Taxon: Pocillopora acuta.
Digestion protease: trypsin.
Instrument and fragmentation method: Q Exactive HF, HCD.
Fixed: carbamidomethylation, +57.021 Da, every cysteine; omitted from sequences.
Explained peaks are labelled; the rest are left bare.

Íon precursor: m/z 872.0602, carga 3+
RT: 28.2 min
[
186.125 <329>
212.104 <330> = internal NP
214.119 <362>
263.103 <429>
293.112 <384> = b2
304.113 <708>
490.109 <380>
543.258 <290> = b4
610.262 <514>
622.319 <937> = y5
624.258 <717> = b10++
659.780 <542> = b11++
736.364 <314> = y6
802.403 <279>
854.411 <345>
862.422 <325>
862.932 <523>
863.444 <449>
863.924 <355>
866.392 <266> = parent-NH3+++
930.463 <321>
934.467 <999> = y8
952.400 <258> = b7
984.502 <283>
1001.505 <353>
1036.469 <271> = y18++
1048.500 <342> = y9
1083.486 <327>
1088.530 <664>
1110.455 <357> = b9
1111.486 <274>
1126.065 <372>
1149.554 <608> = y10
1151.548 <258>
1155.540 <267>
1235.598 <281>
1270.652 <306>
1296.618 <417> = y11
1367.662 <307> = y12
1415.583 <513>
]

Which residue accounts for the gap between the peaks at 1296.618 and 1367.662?
The interval measures 71.044 and matches alanine (A), residue mass 71.037.

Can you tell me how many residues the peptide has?
Residues: 22.

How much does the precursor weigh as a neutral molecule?
It comes to 2613.159 Da, via (m/z − 1.00728) × 3.

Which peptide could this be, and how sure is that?
1. YELHMYDTGHAFTNPTNPNYTK (confidence 99%)

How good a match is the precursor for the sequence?
Computed m/z 872.0604, giving -0.3 ppm error.

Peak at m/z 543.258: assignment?
m/z 543.258: b4, the first 4 residues (YELH), charge 1+.

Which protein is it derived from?
Dienelactone hydrolase domain-containing protein (pdam_00021926, A0A3M6U0Y0, Pocillopora damicornis), residues 189 to 210 (other genes whose proteins hold it: 1).

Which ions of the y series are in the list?
y5, y6, y8, y9, y10, y11, y12 and y18.